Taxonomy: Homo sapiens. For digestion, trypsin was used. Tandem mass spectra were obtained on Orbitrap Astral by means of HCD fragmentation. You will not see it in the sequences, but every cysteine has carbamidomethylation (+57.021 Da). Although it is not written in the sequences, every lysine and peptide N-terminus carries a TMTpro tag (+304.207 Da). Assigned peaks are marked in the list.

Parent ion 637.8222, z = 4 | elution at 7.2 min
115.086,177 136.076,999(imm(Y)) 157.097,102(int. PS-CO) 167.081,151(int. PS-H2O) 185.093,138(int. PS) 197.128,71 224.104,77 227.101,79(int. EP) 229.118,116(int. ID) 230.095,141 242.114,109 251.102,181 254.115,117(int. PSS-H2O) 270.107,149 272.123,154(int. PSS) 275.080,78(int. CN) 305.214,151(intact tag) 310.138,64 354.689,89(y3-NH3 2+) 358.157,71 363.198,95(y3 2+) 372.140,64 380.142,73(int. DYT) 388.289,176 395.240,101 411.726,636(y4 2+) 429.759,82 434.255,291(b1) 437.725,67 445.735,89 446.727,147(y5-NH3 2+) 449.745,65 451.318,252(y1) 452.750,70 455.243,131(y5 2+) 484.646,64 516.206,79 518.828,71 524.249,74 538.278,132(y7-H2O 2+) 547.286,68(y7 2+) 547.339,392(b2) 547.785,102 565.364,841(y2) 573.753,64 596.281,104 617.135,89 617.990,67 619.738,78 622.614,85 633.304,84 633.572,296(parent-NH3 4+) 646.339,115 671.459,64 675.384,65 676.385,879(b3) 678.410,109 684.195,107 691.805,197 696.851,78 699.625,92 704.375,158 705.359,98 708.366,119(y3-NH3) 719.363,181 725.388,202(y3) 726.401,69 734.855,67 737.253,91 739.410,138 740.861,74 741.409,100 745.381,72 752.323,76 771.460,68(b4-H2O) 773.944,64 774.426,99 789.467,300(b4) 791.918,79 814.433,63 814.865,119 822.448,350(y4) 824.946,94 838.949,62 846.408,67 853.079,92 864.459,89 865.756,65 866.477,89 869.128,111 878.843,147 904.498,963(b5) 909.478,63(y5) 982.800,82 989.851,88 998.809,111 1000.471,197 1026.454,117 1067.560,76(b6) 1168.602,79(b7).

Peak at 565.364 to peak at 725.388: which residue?
The separation is 160.024, consistent with cysteine (C) with carbamidomethylation at residue mass 160.031.

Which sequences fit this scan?
EIEIDYTGTEPSSPCNK (almost certain, 99%)

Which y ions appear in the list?
y1, y2, y3, y4, y5 and y7.

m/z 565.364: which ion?
It is y2 at m/z 565.364: the last 2 residues (NK), charge 1+.

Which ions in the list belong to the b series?
b1, b2, b3, b4, b5, b6 and b7.

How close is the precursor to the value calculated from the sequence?
The deviation from the calculated m/z of 637.8238 is -2.5 ppm.